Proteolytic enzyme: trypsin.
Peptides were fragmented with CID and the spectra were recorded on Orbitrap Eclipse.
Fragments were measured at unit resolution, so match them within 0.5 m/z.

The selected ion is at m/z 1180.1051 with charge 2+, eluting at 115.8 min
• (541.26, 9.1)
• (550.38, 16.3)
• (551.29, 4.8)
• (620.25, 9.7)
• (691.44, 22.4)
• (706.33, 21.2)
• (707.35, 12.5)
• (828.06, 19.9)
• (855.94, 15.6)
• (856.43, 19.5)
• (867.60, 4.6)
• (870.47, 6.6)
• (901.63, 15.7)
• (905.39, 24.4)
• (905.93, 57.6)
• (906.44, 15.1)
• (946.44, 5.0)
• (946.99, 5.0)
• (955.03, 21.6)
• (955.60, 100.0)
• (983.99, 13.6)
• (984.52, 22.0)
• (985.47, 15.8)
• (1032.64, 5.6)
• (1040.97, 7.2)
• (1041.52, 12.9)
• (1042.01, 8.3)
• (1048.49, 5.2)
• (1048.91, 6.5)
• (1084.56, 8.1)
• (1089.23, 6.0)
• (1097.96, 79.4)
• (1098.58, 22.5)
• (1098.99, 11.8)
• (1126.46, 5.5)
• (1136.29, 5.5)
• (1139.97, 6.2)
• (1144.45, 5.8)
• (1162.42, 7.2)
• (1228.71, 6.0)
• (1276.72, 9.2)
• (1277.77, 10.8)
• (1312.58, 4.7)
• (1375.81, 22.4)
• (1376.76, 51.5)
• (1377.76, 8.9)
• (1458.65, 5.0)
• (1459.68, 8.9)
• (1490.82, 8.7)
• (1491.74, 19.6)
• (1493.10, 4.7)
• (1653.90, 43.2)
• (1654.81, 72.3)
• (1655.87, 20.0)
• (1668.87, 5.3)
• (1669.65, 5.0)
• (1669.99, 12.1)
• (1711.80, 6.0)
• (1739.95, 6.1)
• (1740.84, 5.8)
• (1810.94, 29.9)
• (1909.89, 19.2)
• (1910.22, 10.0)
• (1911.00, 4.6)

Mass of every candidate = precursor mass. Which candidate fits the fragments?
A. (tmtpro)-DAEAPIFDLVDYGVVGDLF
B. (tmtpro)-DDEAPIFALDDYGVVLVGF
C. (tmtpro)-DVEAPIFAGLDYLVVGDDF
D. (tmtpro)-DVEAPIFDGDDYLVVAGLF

A, namely (tmtpro)-DAEAPIFDLVDYGVVGDLF. b and y ions matched: 14 for A, 2 for B, 2 for C and 1 for D.

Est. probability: 0.99
What each peak is: 550.38 = y5; 706.33 = y7; 984.52 = y9; 1458.65 = y13; 1668.87 = y15; 1739.95 = y16; 620.25 = b3; 691.44 = b4; 901.63 = b6; 1048.49 = b7; 1276.72 = b9; 1375.81 = b10; 1490.82 = b11; 1653.90 = b12; 551.29 = y5 isotope; 707.35 = y7 isotope; 985.47 = y9 isotope; 1740.84 = y16 isotope